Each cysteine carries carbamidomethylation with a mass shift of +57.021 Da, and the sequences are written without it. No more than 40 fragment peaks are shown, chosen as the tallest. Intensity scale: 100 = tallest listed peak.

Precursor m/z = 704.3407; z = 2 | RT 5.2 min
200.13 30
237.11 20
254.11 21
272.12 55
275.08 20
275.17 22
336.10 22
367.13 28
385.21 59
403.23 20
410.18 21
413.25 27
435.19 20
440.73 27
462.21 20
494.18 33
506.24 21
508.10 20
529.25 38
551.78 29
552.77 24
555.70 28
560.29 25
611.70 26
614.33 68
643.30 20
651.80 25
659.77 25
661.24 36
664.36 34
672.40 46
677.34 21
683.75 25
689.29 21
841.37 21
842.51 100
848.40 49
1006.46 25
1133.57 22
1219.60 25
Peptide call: TSTLFEDPNQQK 90%
Matched intensity: 22% | Protein: Endoglucanase C (celC, A3DJ77) | Location: 102-113 | Measured neutral mass: 1406.667 Da
Peaks accounted for: b3-H2O (272.12), y2 (275.17), b4-H2O (385.21), y3 (403.23), y5 (614.33), y7-NH3 (841.37), y10 (1219.60)

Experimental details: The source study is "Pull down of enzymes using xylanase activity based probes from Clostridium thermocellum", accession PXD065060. This one is from Acetivibrio thermocellus DSM 2360. The digestion used trypsin. Run on timsTOF HT.